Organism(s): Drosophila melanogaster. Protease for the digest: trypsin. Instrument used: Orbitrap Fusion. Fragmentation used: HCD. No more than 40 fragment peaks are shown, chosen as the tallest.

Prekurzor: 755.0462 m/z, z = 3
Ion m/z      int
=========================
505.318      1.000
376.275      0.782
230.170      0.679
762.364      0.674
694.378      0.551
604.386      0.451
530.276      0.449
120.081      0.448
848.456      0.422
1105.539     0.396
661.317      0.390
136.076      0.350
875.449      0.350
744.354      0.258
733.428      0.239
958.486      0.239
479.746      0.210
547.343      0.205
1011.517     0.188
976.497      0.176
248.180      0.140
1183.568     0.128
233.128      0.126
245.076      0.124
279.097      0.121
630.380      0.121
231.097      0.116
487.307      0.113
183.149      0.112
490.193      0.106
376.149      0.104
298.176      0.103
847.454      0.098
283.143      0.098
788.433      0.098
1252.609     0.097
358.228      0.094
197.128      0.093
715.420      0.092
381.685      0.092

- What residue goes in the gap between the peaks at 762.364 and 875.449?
  gap=113.085; residue=leucine or isoleucine (L/I); residue mass=113.084

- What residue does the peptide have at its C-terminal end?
  Lysine (K)

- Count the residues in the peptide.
  15 residues.

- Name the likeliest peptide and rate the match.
  [+229.1629]-QGDMTLTEFYDEVEK[+229.1629] 99%

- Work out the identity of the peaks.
  376.275 → y1
505.318 → y2
604.386 → y3
733.428 → y4
848.456 → y5
1011.517 → y6
358.228 → b1
530.276 → b3
661.317 → b4
762.364 → b5
875.449 → b6
976.497 → b7
1105.539 → b8
1252.609 → b9
487.307 → y2-H2O
715.420 → y4-H2O
744.354 → b5-H2O
958.486 → b7-H2O
847.454 → a6
231.097 → int TE
245.076 → int DE
279.097 → int YD
120.081 → F immonium
136.076 → Y immonium
230.170 → intact tag